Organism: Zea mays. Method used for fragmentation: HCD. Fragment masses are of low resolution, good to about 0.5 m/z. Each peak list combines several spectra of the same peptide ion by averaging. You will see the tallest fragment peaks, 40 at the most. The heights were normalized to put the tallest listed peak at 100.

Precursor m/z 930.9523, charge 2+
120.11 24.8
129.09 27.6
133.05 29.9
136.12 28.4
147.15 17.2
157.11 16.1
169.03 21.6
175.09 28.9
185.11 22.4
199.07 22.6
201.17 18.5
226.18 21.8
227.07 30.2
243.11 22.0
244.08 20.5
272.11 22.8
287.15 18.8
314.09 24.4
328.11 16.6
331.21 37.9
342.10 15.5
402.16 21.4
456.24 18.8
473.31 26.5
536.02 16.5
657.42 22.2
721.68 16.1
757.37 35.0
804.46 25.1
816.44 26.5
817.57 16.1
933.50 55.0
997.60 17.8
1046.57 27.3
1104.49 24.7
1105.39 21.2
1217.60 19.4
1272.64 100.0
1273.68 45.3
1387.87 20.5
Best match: EESQDPEIEFAIAGAVR
Confidence: 99%
PTMs: none; Matched intensity: 43%
Peak annotations: 175.09 -> y1; 402.16 -> y4; 473.31 -> y5; 657.42 -> y7; 804.46 -> y8; 933.50 -> y9; 1046.57 -> y10; 1272.64 -> y12; 1387.87 -> y13; 157.11 -> y1-H2O; 328.11 -> b3-H2O; 456.24 -> y5-NH3 or b4-H2O; 120.11 -> immonium F; 1273.68 -> y12 13C